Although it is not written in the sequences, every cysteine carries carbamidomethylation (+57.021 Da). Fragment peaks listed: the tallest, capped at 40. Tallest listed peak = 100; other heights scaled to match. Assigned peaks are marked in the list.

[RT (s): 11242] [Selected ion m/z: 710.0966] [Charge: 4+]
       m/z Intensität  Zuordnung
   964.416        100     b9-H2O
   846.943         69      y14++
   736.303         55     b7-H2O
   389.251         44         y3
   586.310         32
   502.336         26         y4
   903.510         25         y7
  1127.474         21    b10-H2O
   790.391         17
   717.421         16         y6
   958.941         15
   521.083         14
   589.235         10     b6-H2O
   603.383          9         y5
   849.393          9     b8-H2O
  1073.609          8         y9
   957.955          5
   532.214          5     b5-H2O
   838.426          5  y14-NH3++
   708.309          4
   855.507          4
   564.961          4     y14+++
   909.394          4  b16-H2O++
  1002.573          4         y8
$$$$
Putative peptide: EPDAHGFIDYPQQEHAVWNTLITR
Posterior probability: 90%
Calculated mass: 2836.3569 Da
Mass error: +0.1 ppm
Explained intensity: 82%
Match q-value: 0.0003
Protein match: Phenylalanine-4-hydroxylase (phhA, Q88EH3)
Position in protein: 10-33
Measured neutral mass: 2836.357 Da
Order taken from the database: E1-Y10, P11-H15, I22-R24

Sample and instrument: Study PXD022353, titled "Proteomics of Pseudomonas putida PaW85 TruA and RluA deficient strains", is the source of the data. The sample was obtained from Pseudomonas putida KT2440. Digest: trypsin. The measurements were made on LTQ Orbitrap XL.